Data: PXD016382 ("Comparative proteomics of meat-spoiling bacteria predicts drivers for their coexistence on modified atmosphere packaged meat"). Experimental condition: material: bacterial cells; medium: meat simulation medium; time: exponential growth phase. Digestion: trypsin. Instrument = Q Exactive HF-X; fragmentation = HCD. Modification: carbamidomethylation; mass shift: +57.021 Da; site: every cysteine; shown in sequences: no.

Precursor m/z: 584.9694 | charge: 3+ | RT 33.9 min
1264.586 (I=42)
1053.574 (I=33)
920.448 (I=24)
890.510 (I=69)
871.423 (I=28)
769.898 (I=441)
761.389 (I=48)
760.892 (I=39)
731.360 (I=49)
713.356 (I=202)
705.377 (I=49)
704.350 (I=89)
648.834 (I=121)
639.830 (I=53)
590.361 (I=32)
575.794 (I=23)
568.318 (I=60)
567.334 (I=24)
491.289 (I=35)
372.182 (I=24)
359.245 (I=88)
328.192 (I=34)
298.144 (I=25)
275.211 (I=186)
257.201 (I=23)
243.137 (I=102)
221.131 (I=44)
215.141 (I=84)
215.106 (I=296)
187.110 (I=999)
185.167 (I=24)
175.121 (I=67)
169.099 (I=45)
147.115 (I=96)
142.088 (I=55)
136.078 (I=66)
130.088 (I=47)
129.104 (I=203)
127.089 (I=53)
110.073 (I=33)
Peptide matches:
#1 DVLEENYGKDVTDKK | very strong
Modifications: none | Formula: C75H121N19O29 | Calculated monoisotopic mass: 1751.8578 Da | Bond coverage: 9 of 14 | Source protein: Foldase protein PrsA (prsA, A0AAW8RA13) | Protein's organism: Carnobacterium divergens | Measured neutral mass: 1751.886 Da | Order not shown by the fragments: D1-V2, E5-N6, G8-D10, T12-D13
What each peak is:
- y1-18, 129.104
- y1-17, 130.088
- imm Y, 136.078
- y1, 147.115
- a2, 187.110
- b2, 215.106
- int LE-28, 215.141
- int LE, 243.137
- y2-18, 257.201
- y2, 275.211
- b3, 328.192
- int LEE, 372.182
- y4, 491.289
- y10-17(2+), 575.794
- y5, 590.361
- y11-18(2+), 639.830
- y11(2+), 648.834
- y12-18(2+), 704.350
- y12(2+), 713.356
- y13-18(2+), 760.892
- y13-17(2+), 761.389
- y13(2+), 769.898
- y8, 890.510
- y9, 1053.574